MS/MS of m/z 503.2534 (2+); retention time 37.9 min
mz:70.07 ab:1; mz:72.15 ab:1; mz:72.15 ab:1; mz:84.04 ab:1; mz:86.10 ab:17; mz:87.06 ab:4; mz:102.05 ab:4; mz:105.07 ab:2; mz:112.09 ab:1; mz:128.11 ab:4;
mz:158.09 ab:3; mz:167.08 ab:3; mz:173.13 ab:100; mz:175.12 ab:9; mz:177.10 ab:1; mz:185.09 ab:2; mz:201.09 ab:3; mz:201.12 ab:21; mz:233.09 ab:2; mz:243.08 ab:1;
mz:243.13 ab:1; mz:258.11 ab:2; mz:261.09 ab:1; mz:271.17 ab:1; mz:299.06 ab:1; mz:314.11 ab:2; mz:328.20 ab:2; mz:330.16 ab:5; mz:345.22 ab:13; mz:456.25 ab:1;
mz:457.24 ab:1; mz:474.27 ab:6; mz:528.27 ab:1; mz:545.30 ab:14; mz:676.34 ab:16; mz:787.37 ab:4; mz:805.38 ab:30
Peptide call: SIEMAEGLR
Confidence: 0.99
Chemical formula: C41H72N12O15S
Monoisotopic mass: 1004.4961 Da
Mass error: -3.8 ppm
Matched intensity: 92%
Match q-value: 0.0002
Protein: Uncharacterized protein (NITMOv2_3620, A0A0K2GHC3)
Residues: 70-78
Stretches of unproven order: S1-I2, G7-L8
Ions assigned: a2 (173.13), y7 (805.38), b2 (201.12), Imm-L/I (86.10), y6 (676.34), y5 (545.30), y3 (345.22), y1 (175.12), y4 (474.27), b3 (330.16), y7-H2O (787.37), Imm-E (102.05), y1-NH3 (158.09), internal AE (201.09), internal EM-CO (233.09), y3-NH3 (328.20), internal AEG (258.11), internal IE (243.13), internal EM (261.09), Imm-E-H2O (84.04), y4-NH3 (457.24), y4-H2O (456.25), y5-NH3 (528.27), Imm-R-NH3 (112.09), internal EM-H2O (243.08), y2-NH3 (271.17)

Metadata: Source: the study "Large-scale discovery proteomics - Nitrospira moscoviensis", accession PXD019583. Sample source (organism): Nitrospira moscoviensis. Experimental condition: run type: fraction series; strain: M-1; genome: NZ_CP011801.1; material: cells; medium: NOB mineral salts medium with nitrite; setting: membrane bioreactor, steady state; extract: soluble protein fraction, high pH reversed-phase fractionated; fraction: high pH fraction 2. Proteins were digested with trypsin. These spectra were measured on Q Exactive.